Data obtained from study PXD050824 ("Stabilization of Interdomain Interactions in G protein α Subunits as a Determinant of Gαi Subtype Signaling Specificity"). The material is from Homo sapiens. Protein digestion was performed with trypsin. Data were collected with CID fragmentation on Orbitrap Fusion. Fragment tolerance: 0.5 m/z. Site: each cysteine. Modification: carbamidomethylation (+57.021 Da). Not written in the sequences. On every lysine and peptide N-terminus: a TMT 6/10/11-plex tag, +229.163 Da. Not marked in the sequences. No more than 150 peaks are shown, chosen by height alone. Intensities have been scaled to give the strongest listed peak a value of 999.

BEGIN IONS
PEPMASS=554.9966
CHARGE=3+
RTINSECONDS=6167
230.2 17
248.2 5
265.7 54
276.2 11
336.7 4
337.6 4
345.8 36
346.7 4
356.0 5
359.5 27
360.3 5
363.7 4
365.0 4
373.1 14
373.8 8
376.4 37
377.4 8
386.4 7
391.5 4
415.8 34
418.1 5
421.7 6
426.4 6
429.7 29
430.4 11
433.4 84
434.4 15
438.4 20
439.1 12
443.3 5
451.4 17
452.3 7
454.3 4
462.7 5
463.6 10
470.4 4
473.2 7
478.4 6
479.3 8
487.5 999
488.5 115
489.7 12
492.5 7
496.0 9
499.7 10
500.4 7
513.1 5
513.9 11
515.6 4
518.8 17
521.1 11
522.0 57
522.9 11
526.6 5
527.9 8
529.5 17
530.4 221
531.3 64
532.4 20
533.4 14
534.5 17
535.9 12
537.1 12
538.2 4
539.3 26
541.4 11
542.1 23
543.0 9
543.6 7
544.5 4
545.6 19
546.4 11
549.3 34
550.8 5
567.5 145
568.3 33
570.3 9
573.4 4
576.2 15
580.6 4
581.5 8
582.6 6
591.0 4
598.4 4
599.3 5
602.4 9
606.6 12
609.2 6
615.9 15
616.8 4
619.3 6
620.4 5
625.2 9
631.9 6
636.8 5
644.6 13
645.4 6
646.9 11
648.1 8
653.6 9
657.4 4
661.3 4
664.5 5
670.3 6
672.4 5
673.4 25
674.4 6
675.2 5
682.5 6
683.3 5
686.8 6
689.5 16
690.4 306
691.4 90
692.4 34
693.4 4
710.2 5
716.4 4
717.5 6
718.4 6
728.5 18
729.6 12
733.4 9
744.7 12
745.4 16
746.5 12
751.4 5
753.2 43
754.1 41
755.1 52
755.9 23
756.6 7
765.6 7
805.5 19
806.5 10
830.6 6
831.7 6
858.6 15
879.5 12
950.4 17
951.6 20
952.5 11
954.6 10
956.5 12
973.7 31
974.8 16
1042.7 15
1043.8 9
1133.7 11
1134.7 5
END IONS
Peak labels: 376.4: y1 +K, 433.4: y2 +G, 530.4: y3 +P, 265.7: y3^2, 690.4: y4 +C, 345.8: y4^2, 429.7: b5^2, 973.7: b6 +D, 487.5: b6^2, 567.5: b7^2 +C, 673.4: y4-NH3, 549.3: precursor-H2O^3, 377.4: y1 isotope, 434.4: y2 isotope, 531.3: y3 isotope, 674.4: y4-NH3 isotope, 691.4: y4 isotope, 974.8: b6 isotope
Best candidate: RLVFIDCPGK
Confidence in the match: confident, 99%
Competing matches: none found
Modifications: only the fixed ones
Precursor error: -0.8 ppm
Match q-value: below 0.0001
Source protein: Neurofibromin (NF1, P21359)
Position in protein: 1705-1714
Taxon: Homo sapiens
Precursor neutral mass: 1661.968 Da
Order taken from the database: R1-I5